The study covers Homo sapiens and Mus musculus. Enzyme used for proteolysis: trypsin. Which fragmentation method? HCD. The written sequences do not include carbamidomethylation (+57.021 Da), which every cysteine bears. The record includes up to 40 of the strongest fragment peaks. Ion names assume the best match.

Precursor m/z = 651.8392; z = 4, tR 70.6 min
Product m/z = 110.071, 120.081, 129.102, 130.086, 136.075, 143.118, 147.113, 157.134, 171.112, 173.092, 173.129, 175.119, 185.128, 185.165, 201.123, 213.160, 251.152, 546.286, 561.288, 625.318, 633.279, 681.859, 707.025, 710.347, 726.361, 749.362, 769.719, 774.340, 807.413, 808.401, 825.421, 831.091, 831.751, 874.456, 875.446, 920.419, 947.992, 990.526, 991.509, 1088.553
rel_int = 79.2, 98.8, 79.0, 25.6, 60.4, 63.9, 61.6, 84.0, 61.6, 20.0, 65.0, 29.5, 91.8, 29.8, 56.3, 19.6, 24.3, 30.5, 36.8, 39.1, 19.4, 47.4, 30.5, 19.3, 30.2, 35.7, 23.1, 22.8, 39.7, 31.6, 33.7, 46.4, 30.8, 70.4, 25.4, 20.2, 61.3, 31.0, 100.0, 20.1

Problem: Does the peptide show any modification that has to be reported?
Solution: None to report.

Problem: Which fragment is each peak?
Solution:
175.12: y1
561.29: y9(2+)
625.32: y10(2+)
681.86: y11(2+)
874.46: y16(2+)
947.99: y17(2+)
991.51: y18(2+)
707.03: y19(3+)
1088.55: y20(2+)
769.72: y21(3+)
807.41: y22(3+)
831.09: y23(3+)
185.13: b2
920.42: y7-17
157.13: a2
173.09: internal AT
173.13: internal TV-28
185.17: internal VL-28
201.12: internal TV
213.16: internal VL
110.07: immonium H
120.08: immonium F

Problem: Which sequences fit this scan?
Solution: IALMGHSFGGATVLQALSEDQRFR
Match probability: 99%
Alternatives: none

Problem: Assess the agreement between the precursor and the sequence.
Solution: The mass error is -0.1 ppm, as the calculated m/z is 651.8392.

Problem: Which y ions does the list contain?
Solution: y1, y9, y10, y11, y16, y17, y18, y19, y20, y21, y22 and y23.

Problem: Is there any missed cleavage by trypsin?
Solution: Missed cleavage count: 1; located after R22.